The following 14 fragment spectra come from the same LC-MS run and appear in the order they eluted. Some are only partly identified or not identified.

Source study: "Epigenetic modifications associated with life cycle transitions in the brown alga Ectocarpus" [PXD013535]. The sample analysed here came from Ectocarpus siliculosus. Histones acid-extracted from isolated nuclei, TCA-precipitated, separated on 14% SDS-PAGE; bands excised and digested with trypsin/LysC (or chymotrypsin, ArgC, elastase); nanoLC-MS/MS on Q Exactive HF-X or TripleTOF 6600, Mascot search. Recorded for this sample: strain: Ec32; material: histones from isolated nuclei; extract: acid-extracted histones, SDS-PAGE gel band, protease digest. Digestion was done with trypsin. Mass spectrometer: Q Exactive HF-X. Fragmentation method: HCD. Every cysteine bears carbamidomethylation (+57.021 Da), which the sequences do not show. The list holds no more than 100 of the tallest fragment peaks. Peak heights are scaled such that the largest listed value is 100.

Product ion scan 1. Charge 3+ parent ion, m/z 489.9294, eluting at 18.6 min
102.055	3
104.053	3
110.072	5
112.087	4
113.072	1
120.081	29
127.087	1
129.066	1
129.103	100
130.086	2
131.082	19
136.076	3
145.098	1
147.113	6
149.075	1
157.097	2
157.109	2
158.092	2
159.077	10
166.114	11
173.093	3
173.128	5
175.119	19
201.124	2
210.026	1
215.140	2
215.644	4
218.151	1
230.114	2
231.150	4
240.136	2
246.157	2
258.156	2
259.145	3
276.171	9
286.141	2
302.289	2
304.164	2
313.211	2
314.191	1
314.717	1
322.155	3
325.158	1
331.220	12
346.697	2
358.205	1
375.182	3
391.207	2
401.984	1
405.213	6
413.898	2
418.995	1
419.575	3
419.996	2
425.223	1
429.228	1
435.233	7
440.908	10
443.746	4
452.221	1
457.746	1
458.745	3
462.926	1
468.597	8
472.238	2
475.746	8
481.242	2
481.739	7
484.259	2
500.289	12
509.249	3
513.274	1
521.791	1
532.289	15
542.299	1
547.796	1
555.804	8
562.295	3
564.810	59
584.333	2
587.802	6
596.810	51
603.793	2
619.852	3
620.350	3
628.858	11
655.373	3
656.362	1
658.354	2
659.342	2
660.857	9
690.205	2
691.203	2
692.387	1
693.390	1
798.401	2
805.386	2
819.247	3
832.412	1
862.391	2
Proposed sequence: FKEITQKM[Oxidation]DRR
ID confidence: good, 95%
Monoisotopic mass: 1466.7664 Da; Share of listed intensity explained: 51%; Cleavages seen: 7 of 10; Source protein: Elongation factor 1-alpha (EEF1A2, D7FZS6); Order taken from the database: Q6-D9
Peaks accounted for:
m/z 564.810: y9-CH4SO²⁺
m/z 596.810: y9²⁺
m/z 120.081: imm(F)
m/z 175.119: y1
m/z 532.289: y8²⁺
m/z 500.289: b4-H2O
m/z 331.220: y2
m/z 628.858: y10-CH4SO²⁺
m/z 166.114: y2²⁺
m/z 440.908: y10³⁺
m/z 276.171: b2
m/z 660.857: y10²⁺
m/z 475.746: y7²⁺
m/z 468.597: p-CH4SO³⁺
m/z 587.802: y9-H2O²⁺
m/z 405.213: b3
m/z 112.087: imm(R-NH3)
m/z 443.746: y7-CH4SO²⁺
m/z 259.145: b2-NH3
m/z 104.053: imm(M)
m/z 102.055: imm(E)
m/z 484.259: p-NH3³⁺
m/z 157.109: y1-H2O
m/z 313.211: y2-H2O
m/z 472.238: int(EITQ)
m/z 158.092: y1-NH3
m/z 832.412: y6-NH3
m/z 314.191: y2-NH3
m/z 425.223: y6²⁺

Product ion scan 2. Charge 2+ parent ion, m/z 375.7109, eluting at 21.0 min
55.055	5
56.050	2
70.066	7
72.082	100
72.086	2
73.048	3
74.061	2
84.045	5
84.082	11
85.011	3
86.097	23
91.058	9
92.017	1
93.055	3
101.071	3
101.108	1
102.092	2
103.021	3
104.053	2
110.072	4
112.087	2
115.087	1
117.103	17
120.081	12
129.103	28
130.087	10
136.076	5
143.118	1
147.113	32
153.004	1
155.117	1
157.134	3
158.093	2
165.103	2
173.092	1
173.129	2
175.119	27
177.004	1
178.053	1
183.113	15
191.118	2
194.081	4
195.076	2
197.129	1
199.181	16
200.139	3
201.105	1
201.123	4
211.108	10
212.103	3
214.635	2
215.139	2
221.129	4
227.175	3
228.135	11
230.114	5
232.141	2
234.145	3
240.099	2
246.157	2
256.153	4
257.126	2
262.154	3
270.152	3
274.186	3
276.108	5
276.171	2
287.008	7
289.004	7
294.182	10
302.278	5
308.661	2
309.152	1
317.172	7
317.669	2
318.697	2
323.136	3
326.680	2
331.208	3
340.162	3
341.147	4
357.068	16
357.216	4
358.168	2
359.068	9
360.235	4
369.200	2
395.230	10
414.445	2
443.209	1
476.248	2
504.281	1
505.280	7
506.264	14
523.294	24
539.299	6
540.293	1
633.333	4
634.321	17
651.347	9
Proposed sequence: no peptide assigned

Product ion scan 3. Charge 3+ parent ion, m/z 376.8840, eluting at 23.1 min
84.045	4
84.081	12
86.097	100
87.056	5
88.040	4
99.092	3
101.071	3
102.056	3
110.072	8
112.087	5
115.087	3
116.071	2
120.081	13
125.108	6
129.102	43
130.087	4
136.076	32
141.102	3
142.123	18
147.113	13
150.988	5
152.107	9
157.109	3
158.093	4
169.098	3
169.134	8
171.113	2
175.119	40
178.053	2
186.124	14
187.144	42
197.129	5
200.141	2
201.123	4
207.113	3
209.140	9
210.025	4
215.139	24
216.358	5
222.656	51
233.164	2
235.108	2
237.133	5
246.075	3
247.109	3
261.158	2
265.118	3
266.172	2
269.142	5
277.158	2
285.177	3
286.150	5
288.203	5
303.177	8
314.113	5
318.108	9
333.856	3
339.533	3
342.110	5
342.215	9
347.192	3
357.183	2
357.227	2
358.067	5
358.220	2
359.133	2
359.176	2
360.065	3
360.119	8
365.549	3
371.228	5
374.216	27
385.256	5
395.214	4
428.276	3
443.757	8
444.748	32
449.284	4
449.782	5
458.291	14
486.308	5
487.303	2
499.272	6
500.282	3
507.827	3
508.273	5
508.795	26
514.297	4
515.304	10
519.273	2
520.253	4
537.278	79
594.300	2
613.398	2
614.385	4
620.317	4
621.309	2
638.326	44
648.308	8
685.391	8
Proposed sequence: LEGGGTKTPIR
ID confidence: good, 85%
Alternative assignments: another sequence or form (speculative, 15%)
Monoisotopic mass: 1127.6299 Da; Share of listed intensity explained: 24%; Cleavages seen: 8 of 10; Source protein: Thioredoxin-like 5 (Esi_0422_0018, D8LN15); Order taken from the database: T6-K7
Peaks accounted for:
m/z 86.097: imm(L/I)
m/z 175.119: y1
m/z 215.139: a2
m/z 84.081: imm(K-NH3)
m/z 443.757: y9²⁺
m/z 499.272: y10-H2O²⁺
m/z 385.256: y3
m/z 486.308: y4
m/z 112.087: imm(R-NH3)
m/z 508.273: y10²⁺
m/z 288.203: y2
m/z 158.093: y1-NH3
m/z 84.045: imm(E-H2O)
m/z 157.109: y1-H2O
m/z 102.056: imm(E)
m/z 357.183: b4
m/z 358.220: y6²⁺

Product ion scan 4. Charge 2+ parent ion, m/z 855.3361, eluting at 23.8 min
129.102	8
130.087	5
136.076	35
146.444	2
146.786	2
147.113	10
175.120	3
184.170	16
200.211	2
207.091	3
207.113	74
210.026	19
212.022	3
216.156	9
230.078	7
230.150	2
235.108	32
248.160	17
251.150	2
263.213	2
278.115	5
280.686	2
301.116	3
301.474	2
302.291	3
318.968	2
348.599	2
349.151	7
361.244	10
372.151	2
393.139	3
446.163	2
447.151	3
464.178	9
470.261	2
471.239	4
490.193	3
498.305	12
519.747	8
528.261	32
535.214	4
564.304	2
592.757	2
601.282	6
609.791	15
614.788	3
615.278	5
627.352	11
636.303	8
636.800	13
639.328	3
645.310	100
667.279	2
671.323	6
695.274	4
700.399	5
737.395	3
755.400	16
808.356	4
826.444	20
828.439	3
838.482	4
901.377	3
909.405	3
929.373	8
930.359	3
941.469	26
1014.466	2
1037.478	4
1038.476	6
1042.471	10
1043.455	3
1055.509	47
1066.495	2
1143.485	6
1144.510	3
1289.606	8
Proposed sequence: no confident match

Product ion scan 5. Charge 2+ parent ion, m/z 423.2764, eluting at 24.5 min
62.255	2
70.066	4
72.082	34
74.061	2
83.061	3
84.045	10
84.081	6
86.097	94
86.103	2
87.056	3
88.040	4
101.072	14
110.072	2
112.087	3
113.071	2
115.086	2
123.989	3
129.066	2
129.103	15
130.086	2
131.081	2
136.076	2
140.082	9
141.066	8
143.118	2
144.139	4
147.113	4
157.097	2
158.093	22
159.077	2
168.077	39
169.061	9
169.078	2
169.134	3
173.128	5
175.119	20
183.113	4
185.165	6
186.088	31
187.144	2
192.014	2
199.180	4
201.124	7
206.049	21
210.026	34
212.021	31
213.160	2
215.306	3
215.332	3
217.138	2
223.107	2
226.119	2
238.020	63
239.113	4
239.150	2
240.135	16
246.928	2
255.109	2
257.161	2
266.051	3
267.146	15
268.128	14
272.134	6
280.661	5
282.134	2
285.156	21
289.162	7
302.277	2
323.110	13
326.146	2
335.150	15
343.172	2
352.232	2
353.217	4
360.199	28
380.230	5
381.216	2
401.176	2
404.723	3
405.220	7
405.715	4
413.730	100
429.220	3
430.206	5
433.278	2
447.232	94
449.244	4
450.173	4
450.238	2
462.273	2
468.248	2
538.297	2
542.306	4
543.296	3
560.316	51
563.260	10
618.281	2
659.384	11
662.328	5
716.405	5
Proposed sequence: no reliable match

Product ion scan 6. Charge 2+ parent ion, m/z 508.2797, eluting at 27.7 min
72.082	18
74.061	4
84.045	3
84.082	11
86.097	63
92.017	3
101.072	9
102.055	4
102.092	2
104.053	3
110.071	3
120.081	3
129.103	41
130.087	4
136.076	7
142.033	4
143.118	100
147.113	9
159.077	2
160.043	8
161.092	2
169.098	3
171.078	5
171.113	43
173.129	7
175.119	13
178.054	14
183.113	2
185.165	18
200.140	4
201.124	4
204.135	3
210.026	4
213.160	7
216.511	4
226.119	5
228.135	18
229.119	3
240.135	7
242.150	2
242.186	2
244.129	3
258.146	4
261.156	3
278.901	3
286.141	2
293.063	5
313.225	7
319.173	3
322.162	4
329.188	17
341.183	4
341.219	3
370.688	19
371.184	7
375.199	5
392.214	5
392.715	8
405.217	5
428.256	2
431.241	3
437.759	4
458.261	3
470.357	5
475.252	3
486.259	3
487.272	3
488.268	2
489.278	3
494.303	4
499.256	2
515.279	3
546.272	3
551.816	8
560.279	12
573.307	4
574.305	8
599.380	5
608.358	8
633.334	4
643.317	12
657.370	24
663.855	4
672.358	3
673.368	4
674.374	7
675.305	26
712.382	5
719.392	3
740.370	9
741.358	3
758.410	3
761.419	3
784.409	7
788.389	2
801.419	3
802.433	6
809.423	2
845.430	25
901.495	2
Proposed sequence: AVSTPAAVGSR
ID confidence: tentative, 55%
Alternative assignments: another sequence or form (tentative, 45%)
Peaks accounted for:
m/z 143.118: a2
m/z 171.113: b2
m/z 657.370: y7
m/z 72.082: imm(V)
m/z 228.135: int(AVG)
m/z 329.188: y7²⁺
m/z 175.119: y1
m/z 240.135: b3-H2O
m/z 226.119: int(VGS-H2O)
m/z 258.146: b3
m/z 341.183: b4-H2O
m/z 74.061: imm(T)
m/z 244.129: int(VGS)
m/z 489.278: y5
m/z 319.173: y3
m/z 286.141: int(STP)
m/z 242.150: int(AAV)

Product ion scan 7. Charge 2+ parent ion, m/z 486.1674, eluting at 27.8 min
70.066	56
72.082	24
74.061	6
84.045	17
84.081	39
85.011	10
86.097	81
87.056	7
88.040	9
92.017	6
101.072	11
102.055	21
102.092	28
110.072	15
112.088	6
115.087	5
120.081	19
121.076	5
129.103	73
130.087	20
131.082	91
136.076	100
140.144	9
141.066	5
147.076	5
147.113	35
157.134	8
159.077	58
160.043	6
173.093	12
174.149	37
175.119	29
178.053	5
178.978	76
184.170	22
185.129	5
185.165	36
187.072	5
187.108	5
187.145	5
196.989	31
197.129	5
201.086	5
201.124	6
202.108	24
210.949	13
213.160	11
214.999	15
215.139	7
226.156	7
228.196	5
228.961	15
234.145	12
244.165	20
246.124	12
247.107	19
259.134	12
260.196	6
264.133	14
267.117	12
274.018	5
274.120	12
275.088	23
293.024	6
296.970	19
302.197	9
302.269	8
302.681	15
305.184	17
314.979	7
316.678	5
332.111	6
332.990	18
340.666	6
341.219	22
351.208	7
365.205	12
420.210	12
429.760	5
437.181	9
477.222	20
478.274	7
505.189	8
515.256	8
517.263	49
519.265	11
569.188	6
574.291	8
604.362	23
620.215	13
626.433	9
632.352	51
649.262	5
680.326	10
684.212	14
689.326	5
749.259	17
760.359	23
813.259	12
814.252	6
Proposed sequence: no reliable match

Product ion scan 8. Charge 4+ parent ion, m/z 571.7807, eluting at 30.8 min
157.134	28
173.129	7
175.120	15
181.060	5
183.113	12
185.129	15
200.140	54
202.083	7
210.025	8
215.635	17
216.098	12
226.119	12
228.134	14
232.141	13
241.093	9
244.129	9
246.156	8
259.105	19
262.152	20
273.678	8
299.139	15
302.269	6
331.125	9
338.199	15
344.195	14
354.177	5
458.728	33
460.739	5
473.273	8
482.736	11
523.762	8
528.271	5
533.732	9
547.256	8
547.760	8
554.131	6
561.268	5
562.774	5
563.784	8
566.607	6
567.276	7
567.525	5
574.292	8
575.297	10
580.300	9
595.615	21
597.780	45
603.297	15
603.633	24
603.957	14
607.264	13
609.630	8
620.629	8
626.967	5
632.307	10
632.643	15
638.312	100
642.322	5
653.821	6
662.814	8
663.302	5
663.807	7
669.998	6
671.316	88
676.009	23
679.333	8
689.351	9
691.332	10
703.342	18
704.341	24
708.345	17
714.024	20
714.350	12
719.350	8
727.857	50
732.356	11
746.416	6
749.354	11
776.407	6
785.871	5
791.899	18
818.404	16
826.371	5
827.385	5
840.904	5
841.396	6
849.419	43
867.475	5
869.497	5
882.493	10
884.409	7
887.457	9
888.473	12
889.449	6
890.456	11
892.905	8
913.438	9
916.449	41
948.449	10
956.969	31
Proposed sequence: GSNISQDKIFTECDESR[Methyl]RK
ID confidence: tentative, 45%
Alternative assignments: GSNISQDKIFTECDESRR[Methyl]K (tentative, 45%)
The doubt is over which residue is modified.
Source protein: Pyruvate kinase (Esi_0349_0012, D7FYR2)
Peaks accounted for, assuming the first:
m/z 638.312: y15³⁺
m/z 671.316: y10²⁺
m/z 727.857: y11²⁺
m/z 597.780: y9²⁺
m/z 849.419: y13²⁺
m/z 956.969: y15²⁺
m/z 676.009: y16³⁺
m/z 714.024: y17³⁺
m/z 259.105: b3
m/z 791.899: y12²⁺
m/z 482.736: y7²⁺
m/z 948.449: y15-NH3²⁺
m/z 331.125: int(SQD)
m/z 913.438: y14²⁺
m/z 241.093: b3-H2O
m/z 547.760: y8²⁺ isotope
m/z 547.256: y8²⁺
m/z 719.350: y11-NH3²⁺
m/z 567.276: p-H2O⁴⁺
m/z 566.607: y13³⁺
m/z 840.904: y13-NH3²⁺
m/z 567.525: p-NH3⁴⁺
m/z 354.177: b4-H2O
m/z 528.271: y12³⁺

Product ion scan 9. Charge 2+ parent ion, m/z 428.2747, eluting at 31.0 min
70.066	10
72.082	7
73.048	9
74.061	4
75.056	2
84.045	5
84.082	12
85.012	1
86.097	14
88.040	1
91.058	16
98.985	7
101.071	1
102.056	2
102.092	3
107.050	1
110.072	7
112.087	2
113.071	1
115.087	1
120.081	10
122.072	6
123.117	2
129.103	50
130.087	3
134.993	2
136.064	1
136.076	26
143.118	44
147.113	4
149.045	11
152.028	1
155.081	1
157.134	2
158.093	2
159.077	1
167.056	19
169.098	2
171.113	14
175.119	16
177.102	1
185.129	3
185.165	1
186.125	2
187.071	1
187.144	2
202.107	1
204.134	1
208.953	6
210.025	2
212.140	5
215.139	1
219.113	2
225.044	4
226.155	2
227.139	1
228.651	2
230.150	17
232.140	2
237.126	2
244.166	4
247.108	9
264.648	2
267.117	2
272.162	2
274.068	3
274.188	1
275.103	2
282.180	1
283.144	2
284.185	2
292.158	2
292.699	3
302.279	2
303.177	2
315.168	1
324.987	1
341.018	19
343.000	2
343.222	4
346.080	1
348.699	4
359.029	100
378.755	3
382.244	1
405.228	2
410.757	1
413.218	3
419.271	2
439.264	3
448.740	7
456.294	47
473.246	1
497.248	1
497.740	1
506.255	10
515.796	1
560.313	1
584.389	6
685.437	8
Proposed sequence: no peptide assigned

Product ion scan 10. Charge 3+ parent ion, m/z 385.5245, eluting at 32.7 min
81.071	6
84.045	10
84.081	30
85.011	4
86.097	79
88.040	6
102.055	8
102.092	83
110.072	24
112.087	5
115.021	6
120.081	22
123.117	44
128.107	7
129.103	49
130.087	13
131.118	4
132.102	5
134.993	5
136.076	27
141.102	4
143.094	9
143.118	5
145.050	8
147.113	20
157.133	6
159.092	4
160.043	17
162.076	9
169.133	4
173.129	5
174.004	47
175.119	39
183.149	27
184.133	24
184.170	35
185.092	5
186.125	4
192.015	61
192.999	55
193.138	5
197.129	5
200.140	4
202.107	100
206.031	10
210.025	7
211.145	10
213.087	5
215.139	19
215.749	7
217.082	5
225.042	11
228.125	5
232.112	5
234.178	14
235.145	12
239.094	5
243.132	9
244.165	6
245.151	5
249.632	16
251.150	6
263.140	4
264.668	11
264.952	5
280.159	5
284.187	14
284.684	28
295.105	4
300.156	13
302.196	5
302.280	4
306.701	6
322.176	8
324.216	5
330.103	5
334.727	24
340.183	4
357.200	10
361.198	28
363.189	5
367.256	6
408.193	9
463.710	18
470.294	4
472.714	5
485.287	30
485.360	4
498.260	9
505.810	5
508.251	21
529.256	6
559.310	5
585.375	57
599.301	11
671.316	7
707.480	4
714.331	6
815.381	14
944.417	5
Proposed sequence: no confident match

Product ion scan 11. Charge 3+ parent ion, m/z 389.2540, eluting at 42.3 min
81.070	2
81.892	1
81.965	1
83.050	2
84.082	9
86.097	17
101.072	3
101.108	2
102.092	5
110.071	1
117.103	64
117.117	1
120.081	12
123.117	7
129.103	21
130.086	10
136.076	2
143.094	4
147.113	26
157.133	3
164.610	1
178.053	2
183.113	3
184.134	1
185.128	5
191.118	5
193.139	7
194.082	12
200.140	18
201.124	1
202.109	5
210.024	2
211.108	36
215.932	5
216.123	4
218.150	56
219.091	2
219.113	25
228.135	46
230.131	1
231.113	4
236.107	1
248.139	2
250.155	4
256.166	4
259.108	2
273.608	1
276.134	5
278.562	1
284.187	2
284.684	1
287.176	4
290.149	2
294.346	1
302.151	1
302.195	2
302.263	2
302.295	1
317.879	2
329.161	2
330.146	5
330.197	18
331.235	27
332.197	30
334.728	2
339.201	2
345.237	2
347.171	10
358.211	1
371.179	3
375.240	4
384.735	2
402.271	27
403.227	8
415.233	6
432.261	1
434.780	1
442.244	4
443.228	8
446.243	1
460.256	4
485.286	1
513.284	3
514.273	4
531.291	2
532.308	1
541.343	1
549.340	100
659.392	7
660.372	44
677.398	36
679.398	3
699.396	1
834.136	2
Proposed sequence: no peptide assigned

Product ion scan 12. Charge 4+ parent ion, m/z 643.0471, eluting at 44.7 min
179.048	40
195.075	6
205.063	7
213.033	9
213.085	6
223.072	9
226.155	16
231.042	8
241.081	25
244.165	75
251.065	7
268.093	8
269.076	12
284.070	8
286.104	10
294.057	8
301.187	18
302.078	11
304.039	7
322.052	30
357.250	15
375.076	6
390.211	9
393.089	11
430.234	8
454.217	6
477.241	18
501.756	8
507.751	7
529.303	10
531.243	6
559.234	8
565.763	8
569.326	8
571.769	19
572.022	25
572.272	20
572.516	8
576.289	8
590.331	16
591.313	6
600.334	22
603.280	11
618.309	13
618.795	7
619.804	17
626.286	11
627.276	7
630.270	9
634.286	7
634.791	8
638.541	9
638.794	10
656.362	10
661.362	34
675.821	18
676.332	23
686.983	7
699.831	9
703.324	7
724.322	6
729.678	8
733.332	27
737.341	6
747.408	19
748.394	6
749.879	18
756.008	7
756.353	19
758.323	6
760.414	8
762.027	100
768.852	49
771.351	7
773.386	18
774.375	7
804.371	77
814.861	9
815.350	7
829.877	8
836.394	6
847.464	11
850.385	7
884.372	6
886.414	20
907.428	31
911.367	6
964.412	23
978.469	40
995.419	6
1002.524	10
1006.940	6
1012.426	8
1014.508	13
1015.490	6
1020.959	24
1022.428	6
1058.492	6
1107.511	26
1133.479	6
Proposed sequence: no reliable match

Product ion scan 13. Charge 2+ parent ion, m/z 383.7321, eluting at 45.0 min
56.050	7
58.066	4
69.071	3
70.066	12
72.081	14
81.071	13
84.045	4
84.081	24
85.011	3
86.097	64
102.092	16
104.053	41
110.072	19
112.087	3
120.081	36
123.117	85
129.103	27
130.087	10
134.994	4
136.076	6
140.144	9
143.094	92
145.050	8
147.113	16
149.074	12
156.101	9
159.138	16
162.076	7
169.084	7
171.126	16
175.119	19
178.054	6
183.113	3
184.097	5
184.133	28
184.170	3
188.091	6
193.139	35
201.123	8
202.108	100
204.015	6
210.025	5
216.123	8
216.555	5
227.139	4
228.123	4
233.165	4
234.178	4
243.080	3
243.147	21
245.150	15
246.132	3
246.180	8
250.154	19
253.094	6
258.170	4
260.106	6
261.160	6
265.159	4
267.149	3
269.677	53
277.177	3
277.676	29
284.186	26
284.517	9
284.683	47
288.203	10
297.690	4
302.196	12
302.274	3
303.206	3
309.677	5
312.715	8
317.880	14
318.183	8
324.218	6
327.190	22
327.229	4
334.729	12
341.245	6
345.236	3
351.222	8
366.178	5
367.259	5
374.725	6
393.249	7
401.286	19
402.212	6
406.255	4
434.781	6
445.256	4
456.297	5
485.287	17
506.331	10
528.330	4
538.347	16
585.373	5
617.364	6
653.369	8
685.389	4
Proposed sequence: no confident match

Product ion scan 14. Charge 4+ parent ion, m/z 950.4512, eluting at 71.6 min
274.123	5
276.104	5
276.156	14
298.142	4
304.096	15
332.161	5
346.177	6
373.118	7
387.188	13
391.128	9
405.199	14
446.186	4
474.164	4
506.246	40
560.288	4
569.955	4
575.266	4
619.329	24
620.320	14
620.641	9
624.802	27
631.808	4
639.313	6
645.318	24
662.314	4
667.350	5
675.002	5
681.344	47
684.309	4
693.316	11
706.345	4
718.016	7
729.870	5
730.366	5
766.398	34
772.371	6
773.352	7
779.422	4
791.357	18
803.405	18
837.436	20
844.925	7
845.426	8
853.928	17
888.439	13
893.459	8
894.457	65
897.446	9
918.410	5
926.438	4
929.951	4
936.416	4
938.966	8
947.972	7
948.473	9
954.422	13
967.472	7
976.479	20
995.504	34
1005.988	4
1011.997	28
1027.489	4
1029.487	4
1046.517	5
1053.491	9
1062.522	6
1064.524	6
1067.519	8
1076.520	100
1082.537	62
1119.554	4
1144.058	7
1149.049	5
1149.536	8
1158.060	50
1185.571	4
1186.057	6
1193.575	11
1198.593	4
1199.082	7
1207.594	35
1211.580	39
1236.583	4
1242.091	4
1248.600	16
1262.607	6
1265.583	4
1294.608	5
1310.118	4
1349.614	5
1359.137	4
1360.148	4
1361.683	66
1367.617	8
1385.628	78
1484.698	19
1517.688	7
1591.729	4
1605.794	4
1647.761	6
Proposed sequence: VPTSHTRNPEEIPFTSTGAEYVCE[Methyl]STGAFLTEEK
ID confidence: firm, 99%
Monoisotopic mass: 3797.7731 Da; Share of listed intensity explained: 78%; Cleavages seen: 24 of 33; Source protein: Glyceraldehyde-3-phosphate dehydrogenase (GAP, D7FSU9); Order taken from the database: V1-R7, P9-E10, C23-E24, E33-K34
Peaks accounted for:
m/z 1076.520: b20²⁺
m/z 1385.628: y12
m/z 1361.683: b12
m/z 894.457: y8
m/z 1082.537: y10
m/z 1158.060: b21²⁺
m/z 681.344: b12²⁺
m/z 506.246: y4
m/z 1207.594: b22²⁺
m/z 766.398: y6
m/z 995.504: y9
m/z 1011.997: b19²⁺
m/z 624.802: b11²⁺
m/z 619.329: y5
m/z 976.479: b18²⁺
m/z 837.436: y7
m/z 1484.698: y13
m/z 803.405: b14²⁺
m/z 853.928: b15²⁺
m/z 1248.600: b11
m/z 304.096: int(CE[Methyl])
m/z 276.156: y2
m/z 405.199: y3
m/z 387.188: y3-H2O
m/z 888.439: b16-H2O²⁺
m/z 693.316: y12²⁺
m/z 897.446: b16²⁺
m/z 948.473: b17²⁺ isotope
m/z 391.128: int(CE[Methyl]S)
m/z 1067.519: b20-H2O²⁺
m/z 938.966: b17-H2O²⁺
m/z 1149.536: b21-NH3²⁺
m/z 845.426: b15-H2O²⁺ isotope
m/z 1367.617: y12-H2O
m/z 893.459: b8
m/z 967.472: b18-H2O²⁺
m/z 718.016: b20³⁺
m/z 947.972: b17²⁺
m/z 373.118: int(CE[Methyl]S-H2O)
m/z 1199.082: b22-NH3²⁺
m/z 844.925: b15-H2O²⁺
m/z 346.177: int(PFT)
m/z 1064.524: y10-H2O
m/z 1647.761: y14
m/z 772.371: b21³⁺
m/z 730.366: b13²⁺ isotope
m/z 276.104: int(CE[Methyl]-CO)
m/z 729.870: b13²⁺
m/z 675.002: b19³⁺
m/z 1149.049: b21-H2O²⁺
m/z 1605.794: b14
m/z 684.309: y12-H2O²⁺
m/z 1359.137: b24²⁺
m/z 1119.554: b10
m/z 779.422: b7